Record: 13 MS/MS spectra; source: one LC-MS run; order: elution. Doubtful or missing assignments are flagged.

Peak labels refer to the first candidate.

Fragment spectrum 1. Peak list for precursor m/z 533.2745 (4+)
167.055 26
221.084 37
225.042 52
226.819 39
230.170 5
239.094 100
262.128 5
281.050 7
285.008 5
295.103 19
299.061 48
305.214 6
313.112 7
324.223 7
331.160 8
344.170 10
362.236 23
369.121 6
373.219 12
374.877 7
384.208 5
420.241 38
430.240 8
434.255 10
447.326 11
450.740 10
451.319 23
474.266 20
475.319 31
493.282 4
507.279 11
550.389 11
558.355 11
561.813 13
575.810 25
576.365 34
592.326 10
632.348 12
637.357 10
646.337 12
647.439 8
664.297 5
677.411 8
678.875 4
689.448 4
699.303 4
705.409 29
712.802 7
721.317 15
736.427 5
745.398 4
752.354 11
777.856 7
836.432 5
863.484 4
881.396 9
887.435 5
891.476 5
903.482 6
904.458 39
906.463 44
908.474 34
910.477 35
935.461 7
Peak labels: nothing assigned
Likeliest peptide: none found

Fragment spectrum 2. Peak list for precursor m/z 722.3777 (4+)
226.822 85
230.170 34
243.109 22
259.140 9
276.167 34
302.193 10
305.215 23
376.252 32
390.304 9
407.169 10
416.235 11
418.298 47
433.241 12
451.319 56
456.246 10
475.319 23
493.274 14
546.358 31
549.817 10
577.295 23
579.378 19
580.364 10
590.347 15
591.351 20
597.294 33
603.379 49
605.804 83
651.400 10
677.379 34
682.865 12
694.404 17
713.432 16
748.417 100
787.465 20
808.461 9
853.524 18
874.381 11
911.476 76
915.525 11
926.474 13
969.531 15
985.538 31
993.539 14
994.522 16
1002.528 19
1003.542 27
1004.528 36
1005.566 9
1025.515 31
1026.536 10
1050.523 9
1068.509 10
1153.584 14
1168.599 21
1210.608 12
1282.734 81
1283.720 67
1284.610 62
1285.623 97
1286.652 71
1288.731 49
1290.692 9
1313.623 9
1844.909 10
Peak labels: {"y_1 +K[TMTpro]": 451.319, "y_2 +Q": 579.378, "y_3 +D": 694.404, "y_4^2 +H": 416.235, "y_6 +PG": 985.538, "y_6^2": 493.274, "y_7^2 +L": 549.817, "y_9^2 +HE": 682.865, "y_15^2": 1050.523, "b_1 +[TMTpro]-L": 418.298, "b_2 +Q": 546.358, "b_3 +G": 603.379, "b_5 +PS": 787.465, "b_6 +Q": 915.525, "y_3-NH3": 677.379, "a_1": 390.304, "int(PGHD)": 407.169, "whole tag": 305.215}
Likeliest peptide: [TMTpro]-LQGPSQLSYQ[Deamidated]DHELPGHDQK[TMTpro], 80%; or [TMTpro]-LQGPSQ[Deamidated]LSYQDHELPGHDQK[TMTpro], 5%

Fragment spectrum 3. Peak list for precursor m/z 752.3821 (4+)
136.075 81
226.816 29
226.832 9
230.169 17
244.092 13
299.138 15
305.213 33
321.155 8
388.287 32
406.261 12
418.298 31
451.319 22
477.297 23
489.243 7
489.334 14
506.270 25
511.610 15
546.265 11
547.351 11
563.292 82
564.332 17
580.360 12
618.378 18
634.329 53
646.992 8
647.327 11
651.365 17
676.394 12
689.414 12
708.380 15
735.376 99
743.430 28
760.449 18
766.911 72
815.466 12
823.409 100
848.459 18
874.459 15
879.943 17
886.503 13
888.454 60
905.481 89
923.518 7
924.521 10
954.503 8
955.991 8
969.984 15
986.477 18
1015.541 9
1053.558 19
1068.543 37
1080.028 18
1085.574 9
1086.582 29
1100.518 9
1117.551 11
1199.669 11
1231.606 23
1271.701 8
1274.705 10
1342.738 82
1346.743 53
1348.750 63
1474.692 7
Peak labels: {"y_4": 506.270, "y_5 +G": 563.292, "y_6 +A": 634.329, "y_7 +T": 735.376, "y_8 +I": 848.459, "y_9 +G": 905.481, "y_10 +Y": 1068.543, "y_11 +Y": 1231.606, "y_13 +N[Deamidated]Q": 1474.692, "b_1 +[TMTpro]-T": 406.261, "b_2 +A": 477.297, "b_3 +S": 564.332, "b_4 +S": 651.365, "b_5 +G": 708.380, "b_6 +D": 823.409, "b_7 +Y": 986.477, "b_8 +N": 1100.518, "b_9^2 +K[TMTpro]": 766.911, "b_11^2 +N[Deamidated]Q": 888.454, "b_12^2 +Y": 969.984, "b_14^2 +YG": 1080.028, "y_2-NH3": 321.155, "y_4-NH3": 489.243, "y_5-NH3": 546.265, "b_11-NH3^2": 879.943, "int(N[Deamidated]Q)": 244.092, "int(NK[TMTpro])": 547.351, "int(K[TMTpro]N[Deamidated]Q)": 676.394, "imm(Y)": 136.075, "whole tag": 305.213}
Likeliest peptide: [TMTpro]-TASSGDYNK[TMTpro]N[Deamidated]QYYGITAGPAYR, 50%; or [TMTpro]-TASSGDYNK[TMTpro]NQ[Deamidated]YYGITAGPAYR, 50%
These differ only in where the modification sits.

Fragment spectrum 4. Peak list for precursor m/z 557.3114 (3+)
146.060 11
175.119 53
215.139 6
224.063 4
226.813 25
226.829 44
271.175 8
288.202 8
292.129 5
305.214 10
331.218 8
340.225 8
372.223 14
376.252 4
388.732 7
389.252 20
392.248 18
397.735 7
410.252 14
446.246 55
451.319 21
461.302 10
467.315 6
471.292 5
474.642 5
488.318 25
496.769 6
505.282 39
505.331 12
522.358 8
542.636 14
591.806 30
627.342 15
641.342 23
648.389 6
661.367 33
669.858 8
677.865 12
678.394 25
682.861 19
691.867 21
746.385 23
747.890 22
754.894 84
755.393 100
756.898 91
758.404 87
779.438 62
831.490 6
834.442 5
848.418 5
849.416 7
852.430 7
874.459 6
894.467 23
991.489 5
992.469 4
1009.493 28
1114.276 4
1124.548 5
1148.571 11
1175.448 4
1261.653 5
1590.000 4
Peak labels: {"y_1 +R": 175.119, "y_2 +L": 288.202, "y_3 +T": 389.252, "y_4 +V": 488.318, "y_5 +W[Trp->Kynurenin]": 678.394, "y_6 +T": 779.438, "y_7 +D": 894.467, "y_8 +D": 1009.493, "b_1 +[TMTpro]-S": 392.248, "b_2 +L": 505.331, "b_3^2 +R": 331.218, "b_4^2 +D": 388.732, "b_5^2 +D": 446.246, "b_6^2 +T": 496.769, "b_7^2 +W[Trp->Kynurenin]": 591.806, "b_8^2 +V": 641.342, "b_9^2 +T": 691.867, "y_2-NH3": 271.175, "y_3-NH3": 372.223, "y_4-NH3": 471.292, "y_5-NH3": 661.367, "y_8-H2O": 991.489, "y_8-NH3": 992.469, "y_9-NH3": 1148.571, "y_10-NH3": 1261.653, "b_5-NH3": 874.459, "b_9-H2O^2": 682.861, "int(TL)": 215.139, "int(TW[Trp->Kynurenin])": 292.129, "whole tag": 305.214}
Likeliest peptide: [TMTpro]-SLRDDTW[Trp->Kynurenin]VTLR, 90%

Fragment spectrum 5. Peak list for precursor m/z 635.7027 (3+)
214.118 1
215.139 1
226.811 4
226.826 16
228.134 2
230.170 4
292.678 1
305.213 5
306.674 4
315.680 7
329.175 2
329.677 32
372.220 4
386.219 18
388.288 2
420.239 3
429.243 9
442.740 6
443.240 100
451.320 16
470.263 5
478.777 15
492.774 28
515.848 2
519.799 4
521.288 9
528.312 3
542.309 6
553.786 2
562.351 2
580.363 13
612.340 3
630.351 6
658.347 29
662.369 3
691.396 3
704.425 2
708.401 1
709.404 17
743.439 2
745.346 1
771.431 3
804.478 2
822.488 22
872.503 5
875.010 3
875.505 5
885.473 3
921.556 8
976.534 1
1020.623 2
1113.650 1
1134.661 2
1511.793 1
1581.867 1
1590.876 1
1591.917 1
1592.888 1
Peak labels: {"y_1 +K[TMTpro]": 451.320, "y_2 +E": 580.363, "y_3 +E": 709.404, "y_4 +L": 822.488, "y_5 +V": 921.556, "y_6 +V": 1020.623, "y_7 +N": 1134.661, "b_2 +[TMTpro]-TS[Formyl]": 521.288, "b_3 +H": 658.347, "b_3^2": 329.677, "b_4 +I": 771.431, "b_4^2": 386.219, "b_5 +N": 885.473, "b_5^2": 443.240, "b_6^2 +V": 492.774, "b_7^2 +V": 542.309, "y_2-H2O": 562.351, "y_3-H2O": 691.396, "y_4-H2O": 804.478, "a_3": 630.351, "a_4": 743.439, "int(NV)": 214.118, "int(IN)": 228.134, "whole tag": 305.213}
Likeliest peptide: [TMTpro]-TS[Formyl]HINVVLEEK[TMTpro], 55%; or [TMTpro]-T[Formyl]SHINVVLEEK[TMTpro], 30%
These differ only in where the modification sits.

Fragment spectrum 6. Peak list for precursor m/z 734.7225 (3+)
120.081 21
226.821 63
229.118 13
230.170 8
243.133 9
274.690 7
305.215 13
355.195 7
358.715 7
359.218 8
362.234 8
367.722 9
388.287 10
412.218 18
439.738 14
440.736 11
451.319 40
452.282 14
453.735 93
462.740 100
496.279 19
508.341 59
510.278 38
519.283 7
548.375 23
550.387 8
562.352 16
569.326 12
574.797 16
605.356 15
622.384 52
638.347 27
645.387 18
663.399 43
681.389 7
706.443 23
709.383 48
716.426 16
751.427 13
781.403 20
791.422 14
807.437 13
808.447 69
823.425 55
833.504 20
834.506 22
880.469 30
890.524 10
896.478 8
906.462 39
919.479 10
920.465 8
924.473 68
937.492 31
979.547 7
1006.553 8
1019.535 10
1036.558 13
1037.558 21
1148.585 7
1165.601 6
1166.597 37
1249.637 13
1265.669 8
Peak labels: {"y_1 +K[TMTpro]": 451.319, "y_2 +G": 508.341, "y_3 +N": 622.384, "y_4 +E": 751.427, "y_5 +G": 808.447, "y_6 +E": 937.492, "y_7 +V": 1036.558, "y_8 +E": 1165.601, "b_1 +[TMTpro]-F": 452.282, "b_3 +T[Formyl]G": 638.347, "b_4 +A": 709.383, "b_5 +N": 823.425, "b_6 +T": 924.473, "b_7 +L": 1037.558, "b_8 +E": 1166.597, "b_9 +V": 1265.669, "y_3-NH3": 605.356, "y_5-NH3": 791.422, "y_6-H2O": 919.479, "y_6-NH3": 920.465, "b_6-H2O": 906.462, "b_8-H2O": 1148.585, "a_4": 681.389, "a_6": 896.478, "int(EV)": 229.118, "int(LE)": 243.133, "imm(F)": 120.081, "whole tag": 305.215}
Likeliest peptide: [TMTpro]-FT[Formyl]GANTLEVEGENGK[TMTpro], 90%

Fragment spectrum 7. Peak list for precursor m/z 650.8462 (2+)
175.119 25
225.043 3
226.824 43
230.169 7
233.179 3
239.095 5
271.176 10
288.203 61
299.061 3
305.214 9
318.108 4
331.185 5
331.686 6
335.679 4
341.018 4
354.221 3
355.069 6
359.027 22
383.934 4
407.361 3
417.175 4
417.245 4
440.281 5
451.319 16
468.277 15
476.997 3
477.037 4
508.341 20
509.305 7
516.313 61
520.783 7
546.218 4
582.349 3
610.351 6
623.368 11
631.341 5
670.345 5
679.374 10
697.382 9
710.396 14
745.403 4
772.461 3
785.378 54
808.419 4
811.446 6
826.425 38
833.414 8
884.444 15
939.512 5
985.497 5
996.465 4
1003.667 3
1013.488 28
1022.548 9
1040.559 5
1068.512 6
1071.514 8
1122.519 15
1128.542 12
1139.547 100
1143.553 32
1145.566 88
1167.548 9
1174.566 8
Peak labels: {"y_1 +R": 175.119, "y_2 +L": 288.203, "y_3 +E": 417.245, "y_4 +V": 516.313, "y_5 +D": 631.341, "y_6 +W[Oxidation]": 833.414, "b_1 +[TMTpro]-Y": 468.277, "b_2 +W[Oxidation]": 670.345, "b_3 +D": 785.378, "b_4 +V": 884.444, "b_5 +E": 1013.488, "y_2-NH3": 271.176, "a_1": 440.281, "a_5": 985.497, "int(W[Oxidation]DV)": 417.175, "int(W[Oxidation]DVE)": 546.218, "whole tag": 305.214}
Likeliest peptide: [TMTpro]-YW[Oxidation]DVELR, 90%

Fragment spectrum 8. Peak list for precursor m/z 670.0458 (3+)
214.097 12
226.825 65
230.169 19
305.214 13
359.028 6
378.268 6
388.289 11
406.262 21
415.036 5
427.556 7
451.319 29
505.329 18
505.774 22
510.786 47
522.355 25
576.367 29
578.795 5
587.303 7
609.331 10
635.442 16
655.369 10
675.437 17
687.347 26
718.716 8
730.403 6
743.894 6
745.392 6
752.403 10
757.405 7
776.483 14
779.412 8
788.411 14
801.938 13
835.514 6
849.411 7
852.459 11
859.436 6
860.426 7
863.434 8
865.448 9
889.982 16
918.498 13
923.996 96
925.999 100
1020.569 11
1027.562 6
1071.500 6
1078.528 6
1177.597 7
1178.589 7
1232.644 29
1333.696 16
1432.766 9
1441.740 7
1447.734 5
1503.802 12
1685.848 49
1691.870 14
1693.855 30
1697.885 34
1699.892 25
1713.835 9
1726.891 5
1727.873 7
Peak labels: nothing assigned
Likeliest peptide: unassigned

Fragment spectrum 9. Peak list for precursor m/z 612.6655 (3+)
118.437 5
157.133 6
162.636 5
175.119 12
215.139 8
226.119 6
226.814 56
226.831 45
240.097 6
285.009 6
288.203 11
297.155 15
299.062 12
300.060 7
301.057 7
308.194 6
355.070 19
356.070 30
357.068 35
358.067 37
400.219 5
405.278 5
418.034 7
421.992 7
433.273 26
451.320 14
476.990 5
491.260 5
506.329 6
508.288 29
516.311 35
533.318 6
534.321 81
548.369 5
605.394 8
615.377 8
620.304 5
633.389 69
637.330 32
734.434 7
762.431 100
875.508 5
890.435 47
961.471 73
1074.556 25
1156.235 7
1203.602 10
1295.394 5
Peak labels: {"y_1 +R": 175.119, "y_2 +L": 288.203, "y_4 +GY": 508.288, "y_5 +E": 637.330, "y_8 +D[Dehydrated]GV": 890.435, "y_9 +A": 961.471, "y_10 +L": 1074.556, "y_11 +E": 1203.602, "b_2 +[TMTpro]-GA": 433.273, "b_3 +T": 534.321, "b_4 +V": 633.389, "b_5 +E": 762.431, "b_6 +L": 875.508, "y_4-NH3": 491.260, "y_5-NH3": 620.304, "b_3-H2O": 516.311, "b_4-H2O": 615.377, "a_2": 405.278, "a_3": 506.329, "a_4": 605.394, "a_5": 734.434}
Likeliest peptide: [TMTpro]-GATVELAD[Dehydrated]GVEGYLR, 85%

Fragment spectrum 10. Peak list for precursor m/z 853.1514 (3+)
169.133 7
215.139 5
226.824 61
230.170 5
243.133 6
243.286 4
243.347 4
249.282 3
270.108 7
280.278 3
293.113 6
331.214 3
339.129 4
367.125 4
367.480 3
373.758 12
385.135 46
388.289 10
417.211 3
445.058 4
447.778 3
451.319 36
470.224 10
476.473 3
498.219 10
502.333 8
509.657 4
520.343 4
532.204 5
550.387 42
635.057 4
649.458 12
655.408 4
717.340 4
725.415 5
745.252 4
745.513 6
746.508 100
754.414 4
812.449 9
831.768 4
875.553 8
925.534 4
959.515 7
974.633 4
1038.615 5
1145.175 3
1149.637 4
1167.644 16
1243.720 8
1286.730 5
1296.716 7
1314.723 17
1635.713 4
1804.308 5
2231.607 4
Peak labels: {"y_1 +K[TMTpro]": 451.319, "y_2 +V": 550.387, "y_3 +V": 649.458, "y_4 +P": 746.508, "y_4^2": 373.758, "y_9": 1243.720, "b_2 +EL": 243.133, "b_5 +LSK[TMTpro]": 875.553, "b_6 +Y": 1038.615, "b_8 +EF": 1314.723, "b_7-H2O": 1149.637, "b_8-H2O": 1296.716, "a_2": 215.139, "a_8": 1286.730, "int(PGD)": 270.108, "int(YE)": 293.113, "int(PGDD)": 385.135, "int(PGDDI)": 498.219, "int(SK[TMTpro]-H2O)": 502.333, "int(SK[TMTpro])": 520.343, "int(K[TMTpro]YE)": 725.415, "int(SK[TMTpro]YE)": 812.449}
Likeliest peptide: ELLSK[TMTpro]YEFPGDDIPVVK[TMTpro], 99%

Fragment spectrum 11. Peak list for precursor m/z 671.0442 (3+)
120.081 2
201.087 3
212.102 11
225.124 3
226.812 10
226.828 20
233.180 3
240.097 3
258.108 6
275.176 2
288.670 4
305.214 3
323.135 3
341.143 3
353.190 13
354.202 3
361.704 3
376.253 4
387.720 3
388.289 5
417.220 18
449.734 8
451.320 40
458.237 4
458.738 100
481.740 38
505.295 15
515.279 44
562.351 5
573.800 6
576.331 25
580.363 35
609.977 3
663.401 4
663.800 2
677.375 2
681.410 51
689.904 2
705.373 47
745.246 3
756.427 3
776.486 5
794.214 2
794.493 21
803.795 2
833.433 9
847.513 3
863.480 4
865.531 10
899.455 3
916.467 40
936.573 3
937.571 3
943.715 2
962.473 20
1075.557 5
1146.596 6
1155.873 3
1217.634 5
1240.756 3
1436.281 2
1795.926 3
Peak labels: {"y_1 +K[TMTpro]": 451.320, "y_2 +E": 580.363, "y_3 +T": 681.410, "y_4 +L": 794.493, "y_5 +A": 865.531, "y_6 +A": 936.573, "b_1 +[TMTpro]-A": 376.253, "b_2 +E": 505.295, "b_3 +A": 576.331, "b_4 +E": 705.373, "b_5 +Q": 833.433, "b_6 +T[Formyl]": 962.473, "b_7 +L": 1075.557, "b_8 +A": 1146.596, "b_9 +A": 1217.634, "y_2-H2O": 562.351, "y_3-H2O": 663.401, "y_4-H2O": 776.486, "y_5-H2O": 847.513, "a_4": 677.375, "int(EA)": 201.087, "int(EQ-H2O)": 240.097, "int(EQ)": 258.108, "whole tag": 305.214, "y_6 13C": 937.571}
Likeliest peptide: [TMTpro]-AEAEQT[Formyl]LAALTEK[TMTpro], 90%

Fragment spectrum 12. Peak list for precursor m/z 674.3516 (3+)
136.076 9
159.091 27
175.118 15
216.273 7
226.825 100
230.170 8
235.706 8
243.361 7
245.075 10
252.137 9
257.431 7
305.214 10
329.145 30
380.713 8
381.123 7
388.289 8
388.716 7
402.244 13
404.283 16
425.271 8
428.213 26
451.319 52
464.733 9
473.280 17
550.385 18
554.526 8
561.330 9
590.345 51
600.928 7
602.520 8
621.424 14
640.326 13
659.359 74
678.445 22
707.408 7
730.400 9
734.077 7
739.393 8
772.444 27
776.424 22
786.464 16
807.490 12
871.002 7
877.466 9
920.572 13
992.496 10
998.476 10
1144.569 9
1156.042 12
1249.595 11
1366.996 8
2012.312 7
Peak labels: {"y_1 +R": 175.118, "y_3 +LN": 402.244, "y_4 +A": 473.280, "y_5 +W": 659.359, "y_6 +I": 772.444, "y_9 +DEQ": 1144.569, "b_1 +[TMTpro]-V": 404.283, "b_3 +AD": 590.345, "b_4 +W": 776.424, "b_5 +T": 877.466, "b_6 +D": 992.496, "b_8 +EQ": 1249.595, "imm(W)": 159.091, "whole tag": 305.214}
Likeliest peptide: [TMTpro]-VADWTDEQIWALNR, 99%

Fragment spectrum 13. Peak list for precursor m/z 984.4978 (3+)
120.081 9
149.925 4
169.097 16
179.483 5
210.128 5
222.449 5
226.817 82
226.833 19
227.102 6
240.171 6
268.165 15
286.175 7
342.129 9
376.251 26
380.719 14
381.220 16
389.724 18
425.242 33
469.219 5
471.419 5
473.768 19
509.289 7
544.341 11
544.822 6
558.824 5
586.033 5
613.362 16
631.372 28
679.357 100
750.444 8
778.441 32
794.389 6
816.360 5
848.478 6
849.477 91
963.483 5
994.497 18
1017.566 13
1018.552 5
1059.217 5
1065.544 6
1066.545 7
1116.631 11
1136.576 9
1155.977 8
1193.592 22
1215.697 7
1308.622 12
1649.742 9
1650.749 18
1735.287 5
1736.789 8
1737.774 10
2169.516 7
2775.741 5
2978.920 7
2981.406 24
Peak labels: {"y_3 +YMR": 469.219, "y_5 +PL": 679.357, "y_6 +D": 794.389, "y_8 +SL": 994.497, "y_9 +A": 1065.544, "y_10 +A": 1136.576, "y_11 +G": 1193.592, "y_12 +N[Deamidated]": 1308.622, "y_15 +PED": 1649.742, "y_16 +S": 1736.789, "b_1 +[TMTpro]-A": 376.251, "b_3 +PA": 544.341, "b_4 +S": 631.372, "b_5 +F": 778.441, "b_6 +A": 849.477, "b_8 +PA": 1017.566, "b_9 +V": 1116.631, "b_10 +V": 1215.697, "b_4-H2O": 613.362, "a_5": 750.444, "int(PA)": 169.097, "int(PE)": 227.102, "int(PAV)": 268.165, "int(VVS)": 286.175, "int(PED)": 342.129, "imm(F)": 120.081, "y_9 13C": 1066.545}
Likeliest peptide: [TMTpro]-APASFAPAVVSPEDN[Deamidated]GAASLDPLYMR, 99%

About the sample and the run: enzyme=trypsin. Instrument of acquisition: Orbitrap Fusion Lumos.